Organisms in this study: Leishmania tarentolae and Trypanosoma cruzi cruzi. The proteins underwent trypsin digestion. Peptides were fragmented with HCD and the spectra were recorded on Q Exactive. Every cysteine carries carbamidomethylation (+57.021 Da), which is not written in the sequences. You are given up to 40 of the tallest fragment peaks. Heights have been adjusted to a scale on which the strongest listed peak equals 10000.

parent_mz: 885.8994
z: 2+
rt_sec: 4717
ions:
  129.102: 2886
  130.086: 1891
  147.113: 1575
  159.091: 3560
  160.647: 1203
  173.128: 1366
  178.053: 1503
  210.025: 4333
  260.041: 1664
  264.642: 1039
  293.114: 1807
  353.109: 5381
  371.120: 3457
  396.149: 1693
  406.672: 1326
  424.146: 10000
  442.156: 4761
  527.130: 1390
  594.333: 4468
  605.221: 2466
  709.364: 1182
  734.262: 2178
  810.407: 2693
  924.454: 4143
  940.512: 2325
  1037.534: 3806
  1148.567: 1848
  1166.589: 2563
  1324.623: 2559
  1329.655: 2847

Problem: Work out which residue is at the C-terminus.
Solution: That is lysine (K).

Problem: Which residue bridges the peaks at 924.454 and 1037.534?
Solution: Observed difference: 113.080. Matching residue: leucine or isoleucine (L/I). Residue mass: 113.084.

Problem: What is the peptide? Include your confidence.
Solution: [Gln->pyro-Glu]-QGDSAYELNTDQRYK - secure

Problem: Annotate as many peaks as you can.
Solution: {"b5-H2O": 424.15, "b4-H2O": 353.11, "b5": 442.16, "y4": 594.33, "y7": 924.45, "y8": 1037.53, "b4": 371.12, "y1-H2O": 129.10, "y10": 1329.66, "y6": 810.41, "y9": 1166.59, "b6": 605.22, "b7": 734.26, "y1-NH3": 130.09, "y9-H2O": 1148.57, "YE internal": 293.11, "y1": 147.11, "y5": 709.36}

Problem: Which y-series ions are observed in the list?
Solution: y1, y4, y5, y6, y7, y8, y9 and y10.

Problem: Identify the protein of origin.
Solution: Uncharacterized protein (LtaPh_1612200, A0A640KCQ4, Leishmania tarentolae), residues 153 to 167.